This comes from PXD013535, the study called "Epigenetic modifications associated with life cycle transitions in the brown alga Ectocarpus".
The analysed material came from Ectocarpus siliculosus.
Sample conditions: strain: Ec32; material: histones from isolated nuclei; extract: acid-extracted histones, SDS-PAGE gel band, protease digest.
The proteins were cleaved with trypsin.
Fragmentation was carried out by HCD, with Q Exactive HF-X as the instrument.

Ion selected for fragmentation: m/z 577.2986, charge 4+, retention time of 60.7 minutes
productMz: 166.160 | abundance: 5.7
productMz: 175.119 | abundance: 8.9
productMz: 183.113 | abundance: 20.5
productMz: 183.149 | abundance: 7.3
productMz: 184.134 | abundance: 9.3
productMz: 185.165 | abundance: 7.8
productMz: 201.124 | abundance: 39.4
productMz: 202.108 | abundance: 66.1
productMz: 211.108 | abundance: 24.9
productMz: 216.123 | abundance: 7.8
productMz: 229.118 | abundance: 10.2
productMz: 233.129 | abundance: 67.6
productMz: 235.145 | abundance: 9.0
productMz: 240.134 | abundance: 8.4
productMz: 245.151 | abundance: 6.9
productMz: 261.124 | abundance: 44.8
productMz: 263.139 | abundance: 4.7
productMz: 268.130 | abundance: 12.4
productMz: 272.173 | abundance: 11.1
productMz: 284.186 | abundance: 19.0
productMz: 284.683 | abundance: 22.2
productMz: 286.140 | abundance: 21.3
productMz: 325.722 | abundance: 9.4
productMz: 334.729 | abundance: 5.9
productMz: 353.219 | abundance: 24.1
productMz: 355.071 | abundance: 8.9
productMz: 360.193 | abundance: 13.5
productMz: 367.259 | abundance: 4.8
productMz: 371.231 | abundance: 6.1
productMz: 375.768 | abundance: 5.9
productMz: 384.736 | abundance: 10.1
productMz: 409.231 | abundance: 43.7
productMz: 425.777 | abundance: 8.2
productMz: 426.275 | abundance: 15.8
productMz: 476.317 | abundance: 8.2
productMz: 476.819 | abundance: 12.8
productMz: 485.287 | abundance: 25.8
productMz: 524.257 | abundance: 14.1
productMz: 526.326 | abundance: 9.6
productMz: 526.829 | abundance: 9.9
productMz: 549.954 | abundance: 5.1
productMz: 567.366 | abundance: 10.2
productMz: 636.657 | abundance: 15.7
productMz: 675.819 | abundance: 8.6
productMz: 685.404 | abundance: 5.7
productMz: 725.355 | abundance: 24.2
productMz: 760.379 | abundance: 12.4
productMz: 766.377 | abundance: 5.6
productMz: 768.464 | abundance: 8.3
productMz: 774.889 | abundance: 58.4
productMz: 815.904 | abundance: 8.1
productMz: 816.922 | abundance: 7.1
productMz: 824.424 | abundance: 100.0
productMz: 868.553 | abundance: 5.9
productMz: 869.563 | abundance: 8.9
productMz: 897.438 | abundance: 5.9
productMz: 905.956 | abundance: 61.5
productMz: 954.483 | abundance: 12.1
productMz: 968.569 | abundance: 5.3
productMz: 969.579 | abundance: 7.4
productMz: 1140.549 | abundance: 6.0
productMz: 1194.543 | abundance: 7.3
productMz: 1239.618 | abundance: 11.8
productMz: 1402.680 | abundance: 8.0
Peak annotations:
- y1 +R, 175.119
- y2 +P, 272.173
- y3 +H, 409.231
- y4 +D, 524.257
- y10, 1194.543
- y11^2 +R, 675.819
- y12^2 +V, 725.355
- y13^2 +V, 774.889
- y14^2 +V, 824.424
- y14^3, 549.954
- y15^2 +Y, 905.956
- y16^2 +P, 954.483
- y16^3, 636.657
- b2 +EV, 229.118
- b3 +G, 286.140
- y13-17^2, 766.377
- y14-17^2, 815.904
- y15-17^2, 897.438
- b2-18, 211.108
- b3-18, 268.130
- a2, 201.124
- int. PY-28, 233.129
- int. YV-28, 235.145
- int. PY, 261.124
- int. YV, 263.139
- int. PYV, 360.193
Rank 1: EVGIPYVVVRPC[+71.0371]GLNDDHPR
Assignment confidence: 65%
Alternatives: none close